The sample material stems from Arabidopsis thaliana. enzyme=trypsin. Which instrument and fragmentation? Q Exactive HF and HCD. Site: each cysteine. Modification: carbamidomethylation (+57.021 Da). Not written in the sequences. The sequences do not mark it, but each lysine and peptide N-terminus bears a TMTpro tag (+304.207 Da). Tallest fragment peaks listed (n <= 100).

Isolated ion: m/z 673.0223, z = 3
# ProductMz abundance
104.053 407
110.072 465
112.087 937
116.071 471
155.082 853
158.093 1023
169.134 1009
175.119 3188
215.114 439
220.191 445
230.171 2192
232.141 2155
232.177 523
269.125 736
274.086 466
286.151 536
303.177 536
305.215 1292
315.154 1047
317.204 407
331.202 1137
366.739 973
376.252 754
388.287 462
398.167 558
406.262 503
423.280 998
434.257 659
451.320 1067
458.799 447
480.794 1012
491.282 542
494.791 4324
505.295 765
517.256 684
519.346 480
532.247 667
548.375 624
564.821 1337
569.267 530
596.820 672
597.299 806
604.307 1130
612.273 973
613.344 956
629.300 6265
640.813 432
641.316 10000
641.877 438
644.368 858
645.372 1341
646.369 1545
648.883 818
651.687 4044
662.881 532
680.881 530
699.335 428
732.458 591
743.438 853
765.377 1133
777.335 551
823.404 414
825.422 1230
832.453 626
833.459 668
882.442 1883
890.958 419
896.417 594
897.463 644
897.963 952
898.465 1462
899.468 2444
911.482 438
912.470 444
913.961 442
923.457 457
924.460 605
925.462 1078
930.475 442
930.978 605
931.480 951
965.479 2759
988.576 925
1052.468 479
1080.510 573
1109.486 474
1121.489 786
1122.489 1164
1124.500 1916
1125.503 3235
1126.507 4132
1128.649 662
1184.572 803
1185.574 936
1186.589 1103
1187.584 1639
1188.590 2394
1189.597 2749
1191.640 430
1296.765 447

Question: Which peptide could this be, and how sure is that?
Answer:
#1 RAEVIDM[Oxidation]GPVPGNEGR (99%)

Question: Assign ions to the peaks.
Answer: 175.119 = y1 +R, 232.141 = y2 +G, 532.247 = y5 +GNE, 629.300 = y6 +P, 315.154 = y6++, 825.422 = y8 +PV, 882.442 = y9 +G, 331.202 = b3++ +RAE, 988.576 = b6 +VID, 494.791 = b6++, 596.820 = b8++ +M[Oxidation]G, 158.093 = y1-NH3, 215.114 = y2-NH3, 612.273 = y6-NH3, 965.479 = y10-CH4SO, 1080.510 = y11-CH4SO, 644.368 = b3-NH3, 743.438 = b4-NH3, 651.687 = prec-CH4SO+++, 269.125 = int PGN, 398.167 = int PGNE, 104.053 = immonium M, 112.087 = immonium R-NH3, 305.215 = tag ion

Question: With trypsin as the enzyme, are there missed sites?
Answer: Total missed: 1 (after R1).

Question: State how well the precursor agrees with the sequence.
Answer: The mass error is +3.3 ppm, as the calculated m/z is 673.0200.